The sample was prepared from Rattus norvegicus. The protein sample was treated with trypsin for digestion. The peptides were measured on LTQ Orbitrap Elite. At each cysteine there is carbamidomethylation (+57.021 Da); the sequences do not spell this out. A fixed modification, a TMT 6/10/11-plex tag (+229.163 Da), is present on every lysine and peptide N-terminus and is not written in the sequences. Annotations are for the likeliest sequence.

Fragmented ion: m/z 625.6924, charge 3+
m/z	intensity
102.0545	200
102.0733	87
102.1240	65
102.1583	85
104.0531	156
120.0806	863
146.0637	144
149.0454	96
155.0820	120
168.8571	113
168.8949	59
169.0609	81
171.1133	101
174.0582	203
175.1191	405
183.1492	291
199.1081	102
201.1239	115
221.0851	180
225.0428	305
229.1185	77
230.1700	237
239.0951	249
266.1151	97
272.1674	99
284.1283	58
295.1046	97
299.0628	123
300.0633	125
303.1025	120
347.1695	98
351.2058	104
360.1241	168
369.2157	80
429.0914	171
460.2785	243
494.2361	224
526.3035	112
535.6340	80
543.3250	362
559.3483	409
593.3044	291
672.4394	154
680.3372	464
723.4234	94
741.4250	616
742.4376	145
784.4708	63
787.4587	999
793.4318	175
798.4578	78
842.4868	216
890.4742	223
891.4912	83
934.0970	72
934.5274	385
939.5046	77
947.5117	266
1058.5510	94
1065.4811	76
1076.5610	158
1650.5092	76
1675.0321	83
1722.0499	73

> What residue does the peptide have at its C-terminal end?
R = arginine.

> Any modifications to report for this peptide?
The answer is no.

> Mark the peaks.
175.1191	y1
543.3250	y5
272.1674	y5++
741.4250	y7
460.2785	b2
559.3483	b3
787.4587	b5
934.5274	b6
526.3035	y5-NH3
171.1133	int LG
199.1081	int TP
201.1239	int VT
229.1185	int LD
369.2157	int TPLG
104.0531	M immonium
120.0806	F immonium
230.1700	tag ion

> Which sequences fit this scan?
VMVLDFVTPTPLGTR
Conf.: secure
Competing matches: n/a

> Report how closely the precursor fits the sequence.
Error in ppm: +0.8 (calculated m/z 625.6919).